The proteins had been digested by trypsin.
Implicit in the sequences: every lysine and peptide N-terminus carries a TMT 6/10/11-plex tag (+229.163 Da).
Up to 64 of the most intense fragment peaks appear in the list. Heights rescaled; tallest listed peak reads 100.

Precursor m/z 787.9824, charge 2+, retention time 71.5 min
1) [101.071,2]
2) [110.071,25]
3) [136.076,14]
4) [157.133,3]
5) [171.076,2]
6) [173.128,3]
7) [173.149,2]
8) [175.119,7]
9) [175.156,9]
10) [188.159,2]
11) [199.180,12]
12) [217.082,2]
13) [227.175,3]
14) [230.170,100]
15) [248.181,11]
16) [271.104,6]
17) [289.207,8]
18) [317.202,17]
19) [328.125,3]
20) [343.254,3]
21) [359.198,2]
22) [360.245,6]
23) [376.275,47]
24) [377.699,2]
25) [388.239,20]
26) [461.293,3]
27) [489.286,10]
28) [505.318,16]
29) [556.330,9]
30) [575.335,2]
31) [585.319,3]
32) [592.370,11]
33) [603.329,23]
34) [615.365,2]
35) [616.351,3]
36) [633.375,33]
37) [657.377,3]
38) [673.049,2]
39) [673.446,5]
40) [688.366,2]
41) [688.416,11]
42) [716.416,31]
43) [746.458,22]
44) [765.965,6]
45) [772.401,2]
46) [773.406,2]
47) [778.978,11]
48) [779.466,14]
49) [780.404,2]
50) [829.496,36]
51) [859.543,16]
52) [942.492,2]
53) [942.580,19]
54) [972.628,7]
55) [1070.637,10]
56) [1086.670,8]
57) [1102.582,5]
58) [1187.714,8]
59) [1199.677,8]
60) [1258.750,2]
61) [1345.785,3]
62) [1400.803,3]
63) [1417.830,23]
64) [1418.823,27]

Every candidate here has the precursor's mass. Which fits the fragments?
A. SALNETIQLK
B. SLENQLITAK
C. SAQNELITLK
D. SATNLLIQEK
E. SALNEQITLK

SATNLLIQEK (D). Matched b and y ions: 7 for A, 4 for B, 6 for C, 18 for D and 7 for E.

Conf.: very high, 99%
Peak assignments: 101.07 -> Q immonium | 199.18 -> int. LL-CO | 227.18 -> int. LL | 230.17 -> tag ion | 289.21 -> a(1) | 317.20 -> b(1) | 360.25 -> a(2) | 376.28 -> y(1) | 388.24 -> b(2) | 461.29 -> a(3) | 489.29 -> b(3) | 505.32 -> y(2) | 575.34 -> a(4) | 585.32 -> b(4)-H2O | 603.33 -> b(4) | 615.37 -> y(3)-H2O | 616.35 -> y(3)-NH3 | 633.38 -> y(3) | 688.42 -> a(5) | 716.42 -> b(5) | 746.46 -> y(4) | 778.98 -> prec-H2O++ | 779.47 -> prec-NH3++ | 829.50 -> b(6) | 859.54 -> y(5) | 942.58 -> b(7) | 972.63 -> y(6) | 1070.64 -> b(8) | 1086.67 -> y(7) | 1187.71 -> y(8) | 1199.68 -> b(9) | 1258.75 -> y(9)